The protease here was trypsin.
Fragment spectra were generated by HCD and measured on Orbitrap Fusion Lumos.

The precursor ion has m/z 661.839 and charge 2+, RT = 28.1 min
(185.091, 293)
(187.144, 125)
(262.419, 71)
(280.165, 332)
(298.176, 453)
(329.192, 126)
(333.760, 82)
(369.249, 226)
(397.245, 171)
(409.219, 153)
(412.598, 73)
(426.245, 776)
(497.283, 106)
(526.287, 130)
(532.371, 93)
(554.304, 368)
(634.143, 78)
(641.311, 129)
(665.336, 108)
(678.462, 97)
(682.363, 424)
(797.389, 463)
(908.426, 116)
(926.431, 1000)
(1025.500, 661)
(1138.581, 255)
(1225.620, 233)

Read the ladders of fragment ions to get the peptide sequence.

The precursor has m/z 661.839 and charge 2+, which gives a neutral mass of 1321.663 Da.

Reading from the C-terminal end, the y series starts at water plus a proton (19.018):
y ion 329.192: +310.174 = unidentified residues
y ion 426.245: +97.053 = P
y ion 497.283: +71.038 = A
y ion 554.304: +57.021 = G
y ion 682.363: +128.059 = Q
y ion 797.389: +115.026 = D
y ion 926.431: +129.042 = E
y ion 1025.500: +99.069 = V
y ion 1138.581: +113.081 = L/I
y ion 1225.620: +87.039 = S
MH+ minus the last y ion: 97.05 = P

b ions: N-terminus first, starting mass one proton (1.007):
b2 185.091: +184.084 = possibly P + S
b3 298.176: +113.085 = L/I
b4 397.245: +99.069 = V
b5 526.287: +129.042 = E
b6 641.311: +115.024 = D

What the steps support is PSLVEDQGAP<310.174>; they leave the rest open. Leu and Ile weigh the same, so both are written L.

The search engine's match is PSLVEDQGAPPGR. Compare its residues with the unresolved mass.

- PGR: calculated 310.175, observed 310.174
The peptide's calculated mass is 1321.663 Da.

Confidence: firm
Annotated peaks:
  329.192 y3
  426.245 y4
  497.283 y5
  554.304 y6
  682.363 y7
  797.389 y8
  926.431 y9
  1025.500 y10
  1138.581 y11
  1225.620 y12
  185.091 b2
  298.176 b3
  397.245 b4
  526.287 b5
  641.311 b6
  409.219 y4-NH3
  665.336 y7-NH3
  908.426 y9-H2O
  280.165 b3-H2O
  369.249 a4